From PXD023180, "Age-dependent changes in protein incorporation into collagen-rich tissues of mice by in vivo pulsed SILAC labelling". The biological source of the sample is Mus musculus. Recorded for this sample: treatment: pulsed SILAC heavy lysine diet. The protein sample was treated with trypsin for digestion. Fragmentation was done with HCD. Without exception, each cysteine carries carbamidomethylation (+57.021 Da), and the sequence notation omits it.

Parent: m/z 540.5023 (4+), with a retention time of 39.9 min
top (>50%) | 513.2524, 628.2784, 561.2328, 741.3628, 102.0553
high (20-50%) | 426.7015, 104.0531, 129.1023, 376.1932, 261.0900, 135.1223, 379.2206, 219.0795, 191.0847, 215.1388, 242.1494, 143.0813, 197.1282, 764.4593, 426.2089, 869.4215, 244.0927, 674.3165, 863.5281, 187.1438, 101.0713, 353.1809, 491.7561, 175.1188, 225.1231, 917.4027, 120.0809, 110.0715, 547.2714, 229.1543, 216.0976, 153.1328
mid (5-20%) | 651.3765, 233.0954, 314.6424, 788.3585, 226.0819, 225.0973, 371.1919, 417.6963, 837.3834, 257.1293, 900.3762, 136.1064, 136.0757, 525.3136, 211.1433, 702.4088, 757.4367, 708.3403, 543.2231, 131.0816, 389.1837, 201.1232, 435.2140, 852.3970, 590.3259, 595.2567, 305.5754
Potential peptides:
1. KMEGDLNEMEIQLN(+0.98)HSNR (99%)
Modified residues: deamidation on N14 | Chemical formula: C87H143N27O33S2 | Theoretical neutral mass: 2157.9783 Da | Share of listed intensity explained: 62% | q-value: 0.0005 | Observed mass: 2157.980 Da | Stretches of unproven order: K1-E3, G4-D5, M9-E10, S16-N17
Peaks accounted for:
101.0713 → Q immonium
102.0553 → E immonium
104.0531 → M immonium
110.0715 → H immonium
175.1188 → y1
216.0976 → int(NE-28)
225.0973 → int(HS)
226.0819 → int(NE-18)
233.0954 → int(ME-28)
242.1494 → int(IQ)
244.0927 → int(NE)
257.1293 → y4^2
261.0900 → int(ME)
314.6424 → y5^2
353.1809 → int(EIQ-18)
371.1919 → int(EIQ)
376.1932 → y3
389.1837 → b3
426.2089 → y7-18^2
426.7015 → y7-17^2
435.2140 → y7^2
491.7561 → y8^2
513.2524 → y4
543.2231 → b5-18
547.2714 → y9-18^2
561.2328 → b5
628.2784 → y5
674.3165 → b6
741.3628 → y6
788.3585 → b7
852.3970 → y7-17
869.4215 → y7
900.3762 → b8-17
917.4027 → b8